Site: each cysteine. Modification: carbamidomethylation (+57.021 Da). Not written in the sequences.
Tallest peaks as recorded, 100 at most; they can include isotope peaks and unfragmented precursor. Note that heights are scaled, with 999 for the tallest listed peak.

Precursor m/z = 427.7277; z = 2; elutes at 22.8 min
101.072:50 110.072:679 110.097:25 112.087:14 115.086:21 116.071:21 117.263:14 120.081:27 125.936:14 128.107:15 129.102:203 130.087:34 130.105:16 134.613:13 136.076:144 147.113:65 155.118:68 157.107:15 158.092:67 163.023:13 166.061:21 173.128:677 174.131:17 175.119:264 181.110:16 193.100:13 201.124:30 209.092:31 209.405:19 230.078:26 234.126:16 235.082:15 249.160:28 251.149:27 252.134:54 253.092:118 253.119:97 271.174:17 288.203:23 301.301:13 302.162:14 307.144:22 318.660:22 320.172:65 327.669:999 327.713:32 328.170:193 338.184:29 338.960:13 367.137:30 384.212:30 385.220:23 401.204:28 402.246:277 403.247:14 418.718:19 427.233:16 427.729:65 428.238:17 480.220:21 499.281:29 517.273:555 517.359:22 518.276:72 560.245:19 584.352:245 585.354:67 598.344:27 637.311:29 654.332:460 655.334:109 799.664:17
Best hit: SLHDNLR
How sure: 0.99
Next best: none
PTMs: none
Elemental formula: C35H59N13O12
Calculated monoisotopic mass: 853.4406 Da
Matched intensity: 75%
Cleavages seen: 6 of 6
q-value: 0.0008
Order not shown by the fragments: none
Marked peaks: 110.072 = immonium H, 112.087 = immonium R-NH3, 157.107 = y1-H2O, 158.092 = y1-NH3, 173.128 = a2, 174.131 = a2 iso1, 175.119 = y1, 201.124 = b2, 230.078 = internal-DN, 251.149 = internal-LH, 253.092 = internal-HD, 271.174 = y2-NH3, 288.203 = y2, 320.172 = b3-H2O, 327.669 = y5^2, 328.170 = y5^2 iso1, 338.184 = b3, 367.137 = internal-HDN, 384.212 = y6^2, 402.246 = y3, 403.247 = y3 iso1, 418.718 = p-H2O^2, 427.729 = p^2, 480.220 = internal-LHDN, 517.273 = y4, 518.276 = y4 iso1, 637.311 = y5-NH3, 654.332 = y5, 655.334 = y5 iso1

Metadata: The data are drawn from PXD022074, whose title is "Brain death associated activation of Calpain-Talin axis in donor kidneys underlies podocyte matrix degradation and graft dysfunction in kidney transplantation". Sample organism: Homo sapiens. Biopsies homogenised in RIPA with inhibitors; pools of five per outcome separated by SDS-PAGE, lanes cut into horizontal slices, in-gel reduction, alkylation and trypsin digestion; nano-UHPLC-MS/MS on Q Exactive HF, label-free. The sample: run type: fraction series; material: kidney cortex biopsy, pooled; fraction: gel slice 12. Proteolysis was carried out with trypsin. Which instrument? Q Exactive HF.